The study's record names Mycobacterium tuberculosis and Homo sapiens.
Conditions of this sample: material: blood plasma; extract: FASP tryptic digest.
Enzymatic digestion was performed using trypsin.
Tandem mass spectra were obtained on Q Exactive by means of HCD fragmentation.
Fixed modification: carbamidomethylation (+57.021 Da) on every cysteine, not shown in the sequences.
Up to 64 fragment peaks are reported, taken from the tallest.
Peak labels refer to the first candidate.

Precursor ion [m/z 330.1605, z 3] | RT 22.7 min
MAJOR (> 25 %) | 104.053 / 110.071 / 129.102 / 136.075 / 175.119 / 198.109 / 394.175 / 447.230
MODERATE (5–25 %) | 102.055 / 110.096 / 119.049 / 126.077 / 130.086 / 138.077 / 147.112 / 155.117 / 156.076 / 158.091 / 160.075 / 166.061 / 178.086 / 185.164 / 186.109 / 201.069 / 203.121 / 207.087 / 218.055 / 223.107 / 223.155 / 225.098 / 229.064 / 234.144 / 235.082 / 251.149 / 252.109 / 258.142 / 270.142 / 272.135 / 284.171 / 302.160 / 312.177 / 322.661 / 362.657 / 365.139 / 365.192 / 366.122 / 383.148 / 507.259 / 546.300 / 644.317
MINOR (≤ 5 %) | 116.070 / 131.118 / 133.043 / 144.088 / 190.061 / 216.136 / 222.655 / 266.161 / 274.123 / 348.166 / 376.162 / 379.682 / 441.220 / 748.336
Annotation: y(1)+ 147.112, y(2)+ 234.144, y(3)+ 394.175, y(4)+ 507.259, y(5)+ 644.317, y(5)++ 322.661, y(6)++ 379.682, y(1)-H2O+ 129.102, y(1)-NH3+ 130.086, y(2)-H2O+ 216.136, y(3)-H2O+ 376.162, a(2)+ 203.121, int(NHI) 365.192, int(MNH) 383.148, Imm-M 104.053, Imm-H 110.071, Imm-C(cam) 133.043
Likeliest peptide: VMNHICSK
Probability: 99%
Alternatives: -
Theoretical neutral mass: 987.4630 Da
Precursor mass error: -3.4 ppm
Bond coverage: 6 of 7
From protein: Afamin (AFM, P43652)
Position in protein: 284-291
Taxon: Homo sapiens
Measured neutral mass: 987.460 Da